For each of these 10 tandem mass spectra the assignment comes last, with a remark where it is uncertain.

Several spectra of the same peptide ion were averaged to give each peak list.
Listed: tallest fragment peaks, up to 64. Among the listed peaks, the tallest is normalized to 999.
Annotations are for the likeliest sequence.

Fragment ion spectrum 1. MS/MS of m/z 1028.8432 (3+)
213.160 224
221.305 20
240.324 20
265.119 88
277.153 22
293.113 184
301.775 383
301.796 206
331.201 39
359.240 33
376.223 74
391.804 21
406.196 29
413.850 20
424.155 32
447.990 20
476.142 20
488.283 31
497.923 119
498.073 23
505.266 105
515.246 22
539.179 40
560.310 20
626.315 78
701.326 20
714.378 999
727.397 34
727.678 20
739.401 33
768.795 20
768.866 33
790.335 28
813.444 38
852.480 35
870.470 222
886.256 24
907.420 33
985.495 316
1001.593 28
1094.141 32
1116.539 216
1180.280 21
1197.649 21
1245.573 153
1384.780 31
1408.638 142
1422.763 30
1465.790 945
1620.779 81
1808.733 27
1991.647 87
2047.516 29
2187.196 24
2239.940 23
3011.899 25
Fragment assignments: {"359.240": "y3", "488.283": "y4", "714.378": "y6", "813.444": "y7", "870.470": "y8", "985.495": "y9", "1116.539": "y10", "1245.573": "y11", "1408.638": "y12", "1620.779": "y14", "213.160": "internal VL", "265.119": "internal YE-CO", "277.153": "internal LY", "293.113": "internal YE", "376.223": "internal VLY", "406.196": "internal LYE", "424.155": "internal YEM", "505.266": "internal VLYE", "539.179": "internal YEMD"}
Suggested sequence: VEY[+79.9663]WVALIQPGKVLYEMDGVPEELAR, fairly confident

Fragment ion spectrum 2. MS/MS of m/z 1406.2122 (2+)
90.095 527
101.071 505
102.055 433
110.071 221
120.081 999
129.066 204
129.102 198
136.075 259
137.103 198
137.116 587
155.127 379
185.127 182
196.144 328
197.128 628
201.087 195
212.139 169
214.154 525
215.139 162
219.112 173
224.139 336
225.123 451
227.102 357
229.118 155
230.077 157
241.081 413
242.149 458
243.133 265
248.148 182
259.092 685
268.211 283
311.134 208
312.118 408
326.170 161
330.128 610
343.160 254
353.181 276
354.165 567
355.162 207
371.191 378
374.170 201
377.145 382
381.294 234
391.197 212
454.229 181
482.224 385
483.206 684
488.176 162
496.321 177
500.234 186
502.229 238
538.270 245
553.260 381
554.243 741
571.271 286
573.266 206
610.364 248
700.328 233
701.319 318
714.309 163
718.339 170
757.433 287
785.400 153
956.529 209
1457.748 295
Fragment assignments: {"155.127": "y1", "268.211": "y2", "381.294": "y3", "496.321": "y4", "610.364": "y5", "757.433": "y6", "956.529": "y8", "1457.748": "y12", "242.149": "b2", "371.191": "b3", "500.234": "b4", "571.271": "b5", "718.339": "b6", "137.116": "y1-H2O", "224.139": "b2-H2O", "225.123": "b2-NH3", "353.181": "b3-H2O", "354.165": "b3-NH3", "482.224": "b4-H2O", "483.206": "b4-NH3", "553.260": "b5-H2O", "554.243": "b5-NH3", "700.328": "b6-H2O", "701.319": "b6-NH3", "101.071": "a1", "214.154": "a2", "201.087": "internal EA", "215.139": "internal LE-CO", "219.112": "internal AF", "227.102": "internal PE", "229.118": "internal DL", "230.077": "internal ND", "241.081": "internal EE-H2O", "243.133": "internal LE", "259.092": "internal EE", "312.118": "internal EEA-H2O", "330.128": "internal EEA", "343.160": "internal NDL", "374.170": "internal PEF", "377.145": "internal FND", "502.229": "internal PEFQ", "573.266": "internal PEFQA", "102.055": "immonium E", "120.081": "immonium F", "355.162": "b3-NH3 iso1"}
Suggested sequence: QLEEAFVSAQK[+8.0142]DPEFQAQFNDLLK[+8.0142], confident

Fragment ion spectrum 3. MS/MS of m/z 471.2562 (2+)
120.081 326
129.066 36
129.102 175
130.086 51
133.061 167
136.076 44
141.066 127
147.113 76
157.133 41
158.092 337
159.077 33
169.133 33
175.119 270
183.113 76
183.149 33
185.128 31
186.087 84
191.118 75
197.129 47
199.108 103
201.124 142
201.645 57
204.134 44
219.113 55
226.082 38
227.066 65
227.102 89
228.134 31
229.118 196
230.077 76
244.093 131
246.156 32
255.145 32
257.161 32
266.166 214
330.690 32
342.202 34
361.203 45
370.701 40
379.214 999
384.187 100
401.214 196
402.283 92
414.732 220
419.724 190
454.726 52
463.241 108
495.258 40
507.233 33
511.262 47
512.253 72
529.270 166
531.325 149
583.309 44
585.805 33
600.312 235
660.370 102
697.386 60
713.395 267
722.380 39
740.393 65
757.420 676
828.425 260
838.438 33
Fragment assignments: {"175.119": "y1", "401.214": "y3", "529.270": "y4", "600.312": "y5", "713.395": "y6", "828.425": "y7", "229.118": "b2", "342.202": "b3", "158.092": "y1-NH3", "384.187": "y3-NH3", "511.262": "y4-H2O", "201.124": "a2"}
Suggested sequence: IDLAQPER, confident

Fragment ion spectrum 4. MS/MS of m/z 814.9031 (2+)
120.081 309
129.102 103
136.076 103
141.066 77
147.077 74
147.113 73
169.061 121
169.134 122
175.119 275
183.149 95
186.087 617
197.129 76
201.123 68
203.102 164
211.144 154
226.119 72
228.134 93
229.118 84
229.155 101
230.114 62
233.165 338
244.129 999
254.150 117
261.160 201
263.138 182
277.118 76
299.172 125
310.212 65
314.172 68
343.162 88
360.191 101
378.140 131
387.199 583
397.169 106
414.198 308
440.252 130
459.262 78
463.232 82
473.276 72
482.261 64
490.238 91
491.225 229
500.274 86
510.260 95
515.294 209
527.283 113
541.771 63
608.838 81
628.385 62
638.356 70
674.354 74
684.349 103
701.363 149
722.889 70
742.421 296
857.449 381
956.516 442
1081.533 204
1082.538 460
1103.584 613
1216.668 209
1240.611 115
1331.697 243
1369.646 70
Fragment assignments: {"147.113": "y1", "638.356": "y5", "1081.533": "y9", "261.160": "b2", "129.102": "y1-H2O", "233.165": "a2", "120.081": "immonium F", "136.076": "immonium Y"}
Suggested sequence: LFEGTPSQMYQSIK, fairly confident

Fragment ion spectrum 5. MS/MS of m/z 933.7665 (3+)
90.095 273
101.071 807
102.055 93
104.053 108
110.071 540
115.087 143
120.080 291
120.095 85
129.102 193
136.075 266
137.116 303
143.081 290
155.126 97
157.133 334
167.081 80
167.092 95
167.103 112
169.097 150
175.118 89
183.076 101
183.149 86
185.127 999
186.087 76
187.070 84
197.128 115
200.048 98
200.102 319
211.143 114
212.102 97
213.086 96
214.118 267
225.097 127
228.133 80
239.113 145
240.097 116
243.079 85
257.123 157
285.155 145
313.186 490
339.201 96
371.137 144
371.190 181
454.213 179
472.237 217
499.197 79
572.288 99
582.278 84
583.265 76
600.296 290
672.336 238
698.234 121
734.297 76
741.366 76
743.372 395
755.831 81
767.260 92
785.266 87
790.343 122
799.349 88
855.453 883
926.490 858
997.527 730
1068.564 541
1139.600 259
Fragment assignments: {"185.127": "b2", "313.186": "b3", "572.288": "b5", "755.831": "b13++", "799.349": "b14++", "790.343": "b14-H2O++", "157.133": "a2", "214.118": "internal AAA", "285.155": "internal AAAA", "101.071": "immonium Q", "102.055": "immonium E", "104.053": "immonium M", "110.071": "immonium H"}
Suggested sequence: LAQMQQLSHQDDDSAAAAALAAQ[+0.9840]TGER[+0.9840], tentative

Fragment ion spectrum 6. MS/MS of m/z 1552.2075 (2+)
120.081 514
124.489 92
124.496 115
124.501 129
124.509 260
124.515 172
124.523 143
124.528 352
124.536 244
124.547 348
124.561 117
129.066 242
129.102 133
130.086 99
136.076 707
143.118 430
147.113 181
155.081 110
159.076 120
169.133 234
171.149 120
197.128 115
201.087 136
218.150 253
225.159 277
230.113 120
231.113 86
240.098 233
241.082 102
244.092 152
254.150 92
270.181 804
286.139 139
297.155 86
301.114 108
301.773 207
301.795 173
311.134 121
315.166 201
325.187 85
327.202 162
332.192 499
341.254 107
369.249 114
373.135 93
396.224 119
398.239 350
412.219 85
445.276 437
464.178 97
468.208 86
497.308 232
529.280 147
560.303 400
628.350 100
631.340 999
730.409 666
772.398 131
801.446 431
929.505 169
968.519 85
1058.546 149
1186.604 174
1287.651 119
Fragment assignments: {"147.113": "y1", "218.150": "y2", "332.192": "y3", "445.276": "y4", "560.303": "y5", "631.340": "y6", "730.409": "y7", "801.446": "y8", "929.505": "y9", "1058.546": "y10", "1186.604": "y12", "327.202": "b4", "129.102": "y1-H2O", "130.086": "y1-NH3", "315.166": "y3-NH3", "171.149": "a2", "129.066": "internal GA", "155.081": "internal GP", "169.133": "internal PV-CO", "197.128": "internal PV", "201.087": "internal AE", "244.092": "internal DQ", "254.150": "internal GPV", "286.139": "internal VAD", "301.114": "internal GDQ", "325.187": "internal GPVA", "373.135": "internal DQE", "396.224": "internal PVAQ", "464.178": "internal QYGD", "120.081": "immonium F", "136.076": "immonium Y"}
Suggested sequence: VVGAMSGPVAQYGDQEFT[+79.9663]GAEQAVADINAK, tentative / VVGAMS[+79.9663]GPVAQYGDQEFTGAEQAVADINAK, doubtful / VVGAMSGPVAQY[+79.9663]GDQEFTGAEQAVADINAK, doubtful

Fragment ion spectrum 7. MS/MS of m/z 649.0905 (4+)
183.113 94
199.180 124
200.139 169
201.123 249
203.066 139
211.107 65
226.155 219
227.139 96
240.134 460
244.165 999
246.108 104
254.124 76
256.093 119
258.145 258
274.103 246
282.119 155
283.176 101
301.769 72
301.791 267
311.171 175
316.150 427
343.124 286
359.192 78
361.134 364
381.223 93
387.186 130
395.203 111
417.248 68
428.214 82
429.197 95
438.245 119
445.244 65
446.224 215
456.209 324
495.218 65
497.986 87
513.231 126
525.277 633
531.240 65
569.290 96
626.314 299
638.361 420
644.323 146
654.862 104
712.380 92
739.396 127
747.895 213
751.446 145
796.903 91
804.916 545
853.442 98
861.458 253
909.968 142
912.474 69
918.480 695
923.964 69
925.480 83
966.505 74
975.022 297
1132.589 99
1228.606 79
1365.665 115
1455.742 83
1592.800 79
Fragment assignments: {"244.165": "y2", "381.223": "y3", "438.245": "y4", "525.277": "y5", "638.361": "y6", "751.446": "y7", "654.862": "y11++", "712.380": "y12++", "747.895": "y13++", "258.145": "b3", "531.240": "b6", "644.323": "b7", "226.155": "y2-H2O", "227.139": "y2-NH3", "909.968": "y16-H2O++", "240.134": "b3-H2O", "311.171": "b4-H2O", "513.231": "b6-H2O", "626.314": "b7-H2O", "739.396": "b8-H2O", "853.442": "b9-H2O", "183.113": "internal LS-H2O", "201.123": "internal LS", "203.066": "internal SD", "246.108": "internal SAS", "256.093": "internal ASD-H2O", "274.103": "internal ASD", "282.119": "internal SGH", "316.150": "internal SDL", "359.192": "internal LSAS", "361.134": "internal SASD", "387.186": "internal ASDL", "395.203": "internal LSGH"}
Suggested sequence: GLSASDLINLDADRLQC[+57.0215]LLSGHPK, confident

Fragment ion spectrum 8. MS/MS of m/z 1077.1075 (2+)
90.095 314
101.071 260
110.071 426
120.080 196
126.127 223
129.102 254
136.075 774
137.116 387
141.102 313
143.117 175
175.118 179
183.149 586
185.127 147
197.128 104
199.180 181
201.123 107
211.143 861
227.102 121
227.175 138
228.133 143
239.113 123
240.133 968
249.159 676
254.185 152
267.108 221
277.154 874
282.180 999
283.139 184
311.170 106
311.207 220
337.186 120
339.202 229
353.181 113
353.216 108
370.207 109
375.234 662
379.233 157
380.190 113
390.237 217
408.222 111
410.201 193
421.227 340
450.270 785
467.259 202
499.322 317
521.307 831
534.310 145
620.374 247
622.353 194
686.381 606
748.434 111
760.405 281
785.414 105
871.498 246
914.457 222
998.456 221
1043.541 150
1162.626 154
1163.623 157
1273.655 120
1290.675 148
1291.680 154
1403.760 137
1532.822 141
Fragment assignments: {"175.118": "y1", "375.234": "y3", "686.381": "y6", "871.498": "y8", "1162.626": "y10", "1290.675": "y11", "1403.760": "y12", "339.202": "b4", "1273.655": "y11-NH3", "143.117": "a2", "311.207": "a4", "101.071": "immonium Q", "136.075": "immonium Y", "1163.623": "y10 iso1", "1291.680": "y11 iso1"}
Suggested sequence: IGAPAA[+42.0470]VQIQYQGKPVDLSR, fairly confident

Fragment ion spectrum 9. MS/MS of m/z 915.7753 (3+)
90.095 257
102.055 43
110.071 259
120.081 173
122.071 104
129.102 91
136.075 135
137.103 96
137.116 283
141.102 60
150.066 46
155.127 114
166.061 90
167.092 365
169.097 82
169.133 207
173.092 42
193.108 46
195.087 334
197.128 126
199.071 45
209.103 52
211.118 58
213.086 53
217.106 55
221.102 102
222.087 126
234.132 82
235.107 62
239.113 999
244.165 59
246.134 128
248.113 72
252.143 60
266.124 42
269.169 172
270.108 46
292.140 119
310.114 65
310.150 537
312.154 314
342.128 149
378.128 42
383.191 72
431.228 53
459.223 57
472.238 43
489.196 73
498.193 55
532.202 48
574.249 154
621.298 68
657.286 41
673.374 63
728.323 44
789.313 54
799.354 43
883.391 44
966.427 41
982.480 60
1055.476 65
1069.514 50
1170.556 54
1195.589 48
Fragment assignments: {"239.113": "b2", "310.150": "b3", "621.298": "b6", "883.391": "b8", "1055.476": "b10", "129.102": "y1-H2O", "221.102": "b2-H2O", "292.140": "b3-H2O", "966.427": "b9-H2O", "211.118": "a2", "312.154": "internal PVD", "378.128": "internal DFD", "383.191": "internal APVD", "459.223": "internal PVDF", "574.249": "internal PVDFD", "110.071": "immonium H", "120.081": "immonium F", "136.075": "immonium Y"}
Suggested sequence: THAPVDFDTAVASTITSH[+57.0215]D[+57.0215]AGYINK, tentative / THAPVDFDTAVASTITSH[+57.0215]DAGYINK[+57.0215], doubtful

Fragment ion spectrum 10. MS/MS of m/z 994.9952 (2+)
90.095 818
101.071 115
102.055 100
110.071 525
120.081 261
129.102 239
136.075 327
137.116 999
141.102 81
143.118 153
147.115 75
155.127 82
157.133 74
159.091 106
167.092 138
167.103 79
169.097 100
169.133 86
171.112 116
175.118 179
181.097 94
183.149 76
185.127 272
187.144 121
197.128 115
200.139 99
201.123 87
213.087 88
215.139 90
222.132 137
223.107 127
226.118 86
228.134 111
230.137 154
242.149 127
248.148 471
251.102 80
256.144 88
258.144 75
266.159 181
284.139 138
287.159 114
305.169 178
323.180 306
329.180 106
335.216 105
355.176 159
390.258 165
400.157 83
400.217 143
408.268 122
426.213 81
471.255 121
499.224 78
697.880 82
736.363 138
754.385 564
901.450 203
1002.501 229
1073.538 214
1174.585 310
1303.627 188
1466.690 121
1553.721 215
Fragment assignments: {"185.127": "y1", "242.149": "y2", "329.180": "y3", "400.217": "y4", "471.255": "y5", "754.385": "y7", "901.450": "y8", "1002.501": "y9", "1073.538": "y10", "1174.585": "y11", "1303.627": "y12", "1466.690": "y13", "1553.721": "y14", "266.159": "b2", "323.180": "b3", "248.148": "b2-H2O", "305.169": "b3-H2O", "102.055": "a1", "143.118": "internal GI-CO", "171.112": "internal GI", "201.123": "internal IS", "223.107": "internal SY-CO", "251.102": "internal SY", "256.144": "internal PW-CO", "258.144": "internal GIS", "284.139": "internal PW", "355.176": "internal PWA", "426.213": "internal PWAA", "120.081": "immonium F", "136.075": "immonium Y", "159.091": "immonium W"}
Suggested sequence: EK[+8.0142]GISYETATFPWAASGR[+10.0083], confident

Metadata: The analysed material came from Escherichia coli. The fragments were produced by HCD.